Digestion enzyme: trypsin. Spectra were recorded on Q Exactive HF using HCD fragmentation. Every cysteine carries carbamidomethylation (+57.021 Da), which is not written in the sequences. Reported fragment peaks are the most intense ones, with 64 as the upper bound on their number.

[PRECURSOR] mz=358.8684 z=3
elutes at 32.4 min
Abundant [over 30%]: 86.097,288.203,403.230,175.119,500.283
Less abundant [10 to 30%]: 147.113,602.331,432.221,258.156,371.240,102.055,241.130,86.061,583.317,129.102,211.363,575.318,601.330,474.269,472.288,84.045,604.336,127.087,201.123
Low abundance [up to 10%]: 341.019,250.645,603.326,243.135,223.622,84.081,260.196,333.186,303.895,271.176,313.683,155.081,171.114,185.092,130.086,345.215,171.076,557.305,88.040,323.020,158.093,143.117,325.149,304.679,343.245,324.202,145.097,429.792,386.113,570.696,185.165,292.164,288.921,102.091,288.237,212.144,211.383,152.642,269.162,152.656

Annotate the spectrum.
84.045 is immonium E-H2O, 86.097 is immonium L/I, 88.040 is immonium D, 102.055 is immonium E, 158.093 is y1-NH3, 175.119 is y1, 241.130 is b2-NH3, 243.135 is int(LE), 250.645 is b4^2+, 258.156 is b2, 271.176 is y2-NH3, 288.203 is y2, 292.164 is b5-H2O^2+, 343.245 is a3, 371.240 is b3, 403.230 is y3, 472.288 is a4, 474.269 is y4, 500.283 is b4, 557.305 is y5-H2O, 575.318 is y5, 583.317 is b5-H2O, 601.330 is b5

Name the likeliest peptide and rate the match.
TRLETADLR - high, 99%

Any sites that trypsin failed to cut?
1 found, after R2.

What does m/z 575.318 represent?
m/z 575.318: y5, the last 5 residues (TADLR), charge 1+.

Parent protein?
Laminin subunit alpha-2 (Lama2, Q60675), residues 1996 to 2004.